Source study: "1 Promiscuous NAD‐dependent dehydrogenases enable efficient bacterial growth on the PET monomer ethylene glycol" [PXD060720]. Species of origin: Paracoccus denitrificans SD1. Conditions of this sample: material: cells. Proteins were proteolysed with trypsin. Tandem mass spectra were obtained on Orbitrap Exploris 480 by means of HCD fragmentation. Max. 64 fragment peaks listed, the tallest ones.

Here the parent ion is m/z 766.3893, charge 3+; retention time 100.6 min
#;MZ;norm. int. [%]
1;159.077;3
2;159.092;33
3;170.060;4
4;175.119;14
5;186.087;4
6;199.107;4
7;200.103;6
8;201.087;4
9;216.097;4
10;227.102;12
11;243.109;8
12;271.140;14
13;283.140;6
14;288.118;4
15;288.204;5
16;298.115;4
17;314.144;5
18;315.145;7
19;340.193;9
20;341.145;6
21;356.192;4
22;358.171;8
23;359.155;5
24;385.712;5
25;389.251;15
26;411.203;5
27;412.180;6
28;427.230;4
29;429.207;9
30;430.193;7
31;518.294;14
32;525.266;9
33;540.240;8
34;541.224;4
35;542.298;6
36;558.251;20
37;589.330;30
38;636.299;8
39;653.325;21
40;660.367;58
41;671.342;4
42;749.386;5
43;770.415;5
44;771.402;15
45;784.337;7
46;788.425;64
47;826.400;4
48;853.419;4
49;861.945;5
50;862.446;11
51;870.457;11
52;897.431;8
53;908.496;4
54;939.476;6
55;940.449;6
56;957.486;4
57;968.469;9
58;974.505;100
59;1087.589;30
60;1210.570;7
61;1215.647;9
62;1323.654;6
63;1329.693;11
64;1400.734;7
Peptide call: AAQSAEPELANQLWQAAETLR
Probability correct: 99%
Theoretical neutral mass: 2296.1448 Da
Precursor error: +0.6 ppm
Matched intensity: 87%
Bond coverage: 16 of 20
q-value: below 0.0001
Source protein: 3-methylmercaptopropionyl-CoA dehydrogenase (Pden_0434, A1AZ54)
Location: 457-477
Protein's organism: Paracoccus denitrificans
Ions assigned: 159.077 internal SA, 159.092 imm(W), 175.119 y_1, 186.087 internal AN, 199.107 internal EP-CO, 200.103 internal AQ, 201.087 internal AE, 216.097 internal QS, 227.102 internal EP, 243.109 internal NQ, 271.140 b_3, 288.118 internal SAE, 288.204 y_2, 314.144 internal ANQ, 315.145 internal WQ, 341.145 b_4-NH3, 356.192 internal NQL, 358.171 b_4, 385.712 y_7-H2O^2, 389.251 y_3, 411.203 b_5-H2O, 412.180 b_5-NH3, 427.230 internal LANQ, 429.207 b_5, 518.294 y_4, 525.266 internal PELAN, 540.240 b_6-H2O, 541.224 b_6-NH3, 558.251 b_6, 589.330 y_5, 653.325 internal PELANQ, 660.367 y_6, 770.415 y_7-H2O, 771.402 y_7-NH3, 788.425 y_7, 861.945 y_15-NH3^2, 870.457 y_15^2, 897.431 b_9, 957.486 y_8-NH3, 968.469 b_10, 974.505 y_8, 1087.589 y_9, 1210.570 b_12, 1215.647 y_10, 1323.654 b_13, 1329.693 y_11, 1400.734 y_12